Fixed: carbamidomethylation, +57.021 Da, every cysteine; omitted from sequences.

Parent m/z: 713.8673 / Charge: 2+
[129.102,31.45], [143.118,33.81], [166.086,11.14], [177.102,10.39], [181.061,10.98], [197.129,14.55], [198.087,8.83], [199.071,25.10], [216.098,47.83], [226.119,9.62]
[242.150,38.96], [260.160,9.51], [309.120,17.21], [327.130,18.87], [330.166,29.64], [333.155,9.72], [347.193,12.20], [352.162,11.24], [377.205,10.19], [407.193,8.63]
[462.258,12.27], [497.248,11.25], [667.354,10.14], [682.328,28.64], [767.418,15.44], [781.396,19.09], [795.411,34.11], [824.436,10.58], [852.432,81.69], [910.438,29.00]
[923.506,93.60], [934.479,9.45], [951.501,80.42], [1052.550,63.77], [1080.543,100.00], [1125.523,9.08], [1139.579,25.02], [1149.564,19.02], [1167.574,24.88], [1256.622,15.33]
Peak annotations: 260.16 [y2]; 347.19 [y3]; 1256.62 [y11]; 667.35 [b6]; 795.41 [b7]; 852.43 [b8]; 951.50 [b9]; 1080.54 [b10]; 1167.57 [b11]; 242.15 [y2-H2O]; 330.17 [y3-NH3]; 934.48 [b9-NH3]; 1149.56 [b11-H2O]; 143.12 [a2]; 767.42 [a7]; 824.44 [a8]; 923.51 [a9]; 1052.55 [a10]; 1139.58 [a11]; 198.09 [int. SQ-H2O]; 216.10 [int. SQ]; 497.25 [int. PREN]; 682.33 [int. PRENQG]
Top candidate: GLPRENQGVESQL
ID confidence: high
Chemical formula: C59H99N19O22 | Theoretical neutral mass: 1425.7212 Da | Error: -0.8 ppm | Share of listed intensity explained: 76% | Protein's organism: Caenorhabditis elegans | Observed mass: 1425.720 Da | Termini: one end was not made by the enzyme

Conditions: The origin of the sample is Caenorhabditis elegans. Sample details: strain: syp-4::ha(ie29); gfp::cosa-1(meIs8); genotype: HA-tagged SYP-4, GFP-tagged COSA-1; material: meiotic nuclei from germline; time: young adult (48 hours after L1); medium: peptone-enriched nematode growth medium with E. coli OP50; treatment: bait: anti-HA antibody (SYP-4::HA); extract: anti-HA immunoprecipitation, in-gel digestion. Digestion of the proteins employed chymotrypsin.